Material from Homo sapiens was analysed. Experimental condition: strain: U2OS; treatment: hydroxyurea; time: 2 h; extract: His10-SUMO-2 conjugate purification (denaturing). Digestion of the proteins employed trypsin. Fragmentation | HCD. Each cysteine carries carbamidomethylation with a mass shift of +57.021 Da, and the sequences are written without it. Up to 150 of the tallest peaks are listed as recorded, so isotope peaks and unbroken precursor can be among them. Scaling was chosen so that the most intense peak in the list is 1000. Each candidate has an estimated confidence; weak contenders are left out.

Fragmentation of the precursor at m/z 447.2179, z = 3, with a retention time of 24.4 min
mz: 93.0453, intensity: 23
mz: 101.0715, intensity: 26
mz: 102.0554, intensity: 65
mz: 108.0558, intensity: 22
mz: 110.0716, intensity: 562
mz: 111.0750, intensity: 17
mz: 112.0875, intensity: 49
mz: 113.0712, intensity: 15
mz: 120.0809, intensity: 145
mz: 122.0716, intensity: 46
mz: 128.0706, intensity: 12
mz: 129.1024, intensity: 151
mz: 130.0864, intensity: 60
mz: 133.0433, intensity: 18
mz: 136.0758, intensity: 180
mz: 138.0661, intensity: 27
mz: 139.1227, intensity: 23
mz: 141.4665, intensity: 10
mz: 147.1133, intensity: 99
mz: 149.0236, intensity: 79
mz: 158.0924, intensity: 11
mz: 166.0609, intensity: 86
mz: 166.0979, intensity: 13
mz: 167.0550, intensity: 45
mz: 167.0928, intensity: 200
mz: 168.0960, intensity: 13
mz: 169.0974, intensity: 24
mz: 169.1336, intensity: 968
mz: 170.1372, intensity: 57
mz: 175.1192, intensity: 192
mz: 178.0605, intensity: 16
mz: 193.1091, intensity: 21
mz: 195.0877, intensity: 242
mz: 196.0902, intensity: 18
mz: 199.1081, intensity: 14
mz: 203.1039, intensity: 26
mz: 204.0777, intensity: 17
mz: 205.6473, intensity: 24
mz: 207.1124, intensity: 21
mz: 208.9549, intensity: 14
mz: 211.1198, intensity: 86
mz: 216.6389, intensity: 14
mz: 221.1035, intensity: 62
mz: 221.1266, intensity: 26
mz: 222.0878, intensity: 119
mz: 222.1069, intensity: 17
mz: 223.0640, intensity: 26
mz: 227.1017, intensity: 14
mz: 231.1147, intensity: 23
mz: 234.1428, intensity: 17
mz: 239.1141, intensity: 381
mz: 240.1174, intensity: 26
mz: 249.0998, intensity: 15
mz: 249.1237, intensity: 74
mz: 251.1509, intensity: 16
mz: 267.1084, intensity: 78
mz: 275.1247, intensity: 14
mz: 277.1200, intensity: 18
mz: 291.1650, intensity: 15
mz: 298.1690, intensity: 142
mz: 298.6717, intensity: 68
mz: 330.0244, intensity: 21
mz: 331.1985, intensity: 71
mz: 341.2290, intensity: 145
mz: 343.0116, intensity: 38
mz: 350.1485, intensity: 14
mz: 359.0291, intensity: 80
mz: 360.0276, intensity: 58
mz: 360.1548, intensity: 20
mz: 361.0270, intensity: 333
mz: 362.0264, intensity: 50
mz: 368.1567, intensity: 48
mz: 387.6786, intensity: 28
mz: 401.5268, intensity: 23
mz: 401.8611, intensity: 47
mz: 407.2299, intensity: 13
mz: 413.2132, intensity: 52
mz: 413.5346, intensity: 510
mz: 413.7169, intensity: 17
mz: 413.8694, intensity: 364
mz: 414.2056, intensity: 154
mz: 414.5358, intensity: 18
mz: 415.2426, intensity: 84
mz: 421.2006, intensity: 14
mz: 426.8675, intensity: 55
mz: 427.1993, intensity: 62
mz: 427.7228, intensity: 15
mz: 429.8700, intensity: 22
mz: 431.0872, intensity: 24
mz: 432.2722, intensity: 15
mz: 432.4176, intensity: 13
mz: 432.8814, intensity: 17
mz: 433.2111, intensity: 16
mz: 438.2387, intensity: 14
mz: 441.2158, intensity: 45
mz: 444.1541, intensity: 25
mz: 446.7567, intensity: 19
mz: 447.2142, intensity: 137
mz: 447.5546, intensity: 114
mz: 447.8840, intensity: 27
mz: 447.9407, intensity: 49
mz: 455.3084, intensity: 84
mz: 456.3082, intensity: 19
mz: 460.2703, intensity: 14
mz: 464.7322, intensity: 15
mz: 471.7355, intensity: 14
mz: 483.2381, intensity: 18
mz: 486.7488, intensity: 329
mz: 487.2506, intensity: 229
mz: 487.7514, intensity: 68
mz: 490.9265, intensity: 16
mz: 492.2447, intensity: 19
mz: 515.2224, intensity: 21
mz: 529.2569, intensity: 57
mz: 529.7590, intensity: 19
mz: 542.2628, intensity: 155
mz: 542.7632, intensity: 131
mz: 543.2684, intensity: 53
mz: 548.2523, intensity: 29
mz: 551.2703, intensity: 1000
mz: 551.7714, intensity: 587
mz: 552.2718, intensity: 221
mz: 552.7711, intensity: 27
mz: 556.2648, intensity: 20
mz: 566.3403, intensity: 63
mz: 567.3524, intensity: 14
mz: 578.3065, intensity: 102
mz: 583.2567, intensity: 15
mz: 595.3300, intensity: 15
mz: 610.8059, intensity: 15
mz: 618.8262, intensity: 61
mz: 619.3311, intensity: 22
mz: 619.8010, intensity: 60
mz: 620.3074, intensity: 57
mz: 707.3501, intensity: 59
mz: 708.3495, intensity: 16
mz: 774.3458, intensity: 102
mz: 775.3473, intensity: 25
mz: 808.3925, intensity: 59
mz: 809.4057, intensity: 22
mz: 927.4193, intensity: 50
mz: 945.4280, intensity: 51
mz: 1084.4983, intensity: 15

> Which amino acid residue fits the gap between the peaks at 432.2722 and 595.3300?
Spacing 163.0578 -> tyrosine (Y), residue mass 163.0633.

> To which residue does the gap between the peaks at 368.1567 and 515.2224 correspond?
The interval measures 147.0657 and matches phenylalanine (F), residue mass 147.0684.

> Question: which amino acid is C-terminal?
Arginine (R).

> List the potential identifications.
THEFTEYTRR - 99%

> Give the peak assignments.
mz,ion
551.2703,y8++
551.7714,y8++ isotope
110.0716,imm. H
413.5346,y9+++
239.1141,b2
413.8694,y9+++ isotope
486.7488,y7++
487.2506,y7++ isotope
552.2718,y8++ 2nd isotope
175.1192,y1
136.0758,imm. Y
542.2628,y8-H2O++
414.2056,y9+++ 2nd isotope
120.0809,imm. F
298.1690,y4++
542.7632,y8-H2O++ isotope
578.3065,y4-NH3
211.1198,a2
415.2426,y3-NH3
267.1084,internal HE
249.1237,internal FT
487.7514,y7++ 2nd isotope
298.6717,y4++ isotope
102.0554,imm. E
221.1035,b2-H2O
619.8010,y9++
808.3925,y6-NH3
707.3501,y5-NH3
620.3074,y9++ isotope
543.2684,y8-H2O++ 2nd isotope
413.2132,y6++
112.0875,imm. R-NH3
368.1567,b3
441.2158,precursor-H2O+++
552.7711,y8++ 3rd isotope
221.1266,internal FT-CO
240.1174,b2 isotope
231.1147,internal FT-H2O
515.2224,b4
414.5358,y9+++ 3rd isotope
277.1200,internal EF
111.0750,imm. H isotope
222.1069,b2-H2O isotope
413.7169,y6++ isotope
708.3495,y5-NH3 isotope
432.2722,y3
1084.4983,y8-NH3
595.3300,y4
249.0998,internal HE-H2O
216.6389,y3++
350.1485,b3-H2O
158.0924,y1-NH3